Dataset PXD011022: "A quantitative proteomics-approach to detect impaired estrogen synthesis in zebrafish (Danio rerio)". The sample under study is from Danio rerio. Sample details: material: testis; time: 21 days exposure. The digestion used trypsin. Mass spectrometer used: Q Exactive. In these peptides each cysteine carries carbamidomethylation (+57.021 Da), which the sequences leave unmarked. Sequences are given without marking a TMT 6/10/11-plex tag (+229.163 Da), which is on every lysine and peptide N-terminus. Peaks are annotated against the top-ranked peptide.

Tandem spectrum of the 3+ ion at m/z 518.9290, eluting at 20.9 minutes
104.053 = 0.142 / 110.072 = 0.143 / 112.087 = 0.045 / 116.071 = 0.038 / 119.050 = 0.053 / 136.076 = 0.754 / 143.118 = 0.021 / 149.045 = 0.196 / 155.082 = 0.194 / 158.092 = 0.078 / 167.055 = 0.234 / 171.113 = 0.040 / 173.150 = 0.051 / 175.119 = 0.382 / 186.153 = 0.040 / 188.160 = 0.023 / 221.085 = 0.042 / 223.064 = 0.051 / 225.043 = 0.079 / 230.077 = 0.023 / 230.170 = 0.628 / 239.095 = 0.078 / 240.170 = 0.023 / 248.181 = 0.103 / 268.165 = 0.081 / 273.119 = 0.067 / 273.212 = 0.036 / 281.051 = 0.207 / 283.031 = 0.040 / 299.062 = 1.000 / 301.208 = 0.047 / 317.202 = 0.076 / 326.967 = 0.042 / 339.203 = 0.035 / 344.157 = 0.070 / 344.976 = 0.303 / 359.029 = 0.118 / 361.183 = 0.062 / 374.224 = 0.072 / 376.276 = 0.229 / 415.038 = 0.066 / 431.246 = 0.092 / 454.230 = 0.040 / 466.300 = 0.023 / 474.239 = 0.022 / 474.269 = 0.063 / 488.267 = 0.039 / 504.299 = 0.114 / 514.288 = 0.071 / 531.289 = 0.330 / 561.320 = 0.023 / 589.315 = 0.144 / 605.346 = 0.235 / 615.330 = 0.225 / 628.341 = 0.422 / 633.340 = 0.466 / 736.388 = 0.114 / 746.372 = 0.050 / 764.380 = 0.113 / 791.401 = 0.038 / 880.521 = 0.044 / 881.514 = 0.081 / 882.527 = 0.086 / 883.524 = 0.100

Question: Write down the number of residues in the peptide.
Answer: The peptide has 13 residues.

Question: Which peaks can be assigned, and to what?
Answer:
mz,ion
136.076,imm. Y
230.170,intact tag
633.340,b5
628.341,y6
175.119,y1
531.289,y5
605.346,a5
615.330,b5-H2O
104.053,imm. M
736.388,a6
764.380,b6
431.246,b3
268.165,PGI internal
158.092,y1-NH3
317.202,b1
374.224,b2
514.288,b4-H2O
344.157,y3-NH3
273.119,y2-NH3
474.269,y4
361.183,y3
746.372,b6-H2O
112.087,imm. R-NH3
454.230,PGIAD internal
791.401,y7
339.203,PGIA internal

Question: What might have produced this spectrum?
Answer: SGGTTMYPGIADR - confident, 99%

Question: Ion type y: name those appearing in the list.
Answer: y1, y3, y4, y5, y6 and y7.

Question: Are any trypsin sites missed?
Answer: None were missed.

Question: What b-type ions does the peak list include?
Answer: b1, b2, b3, b5 and b6.

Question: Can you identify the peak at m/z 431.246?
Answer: The peak at m/z 431.246 is the ion b3, which here means the first 3 residues (SGG), charge 1+.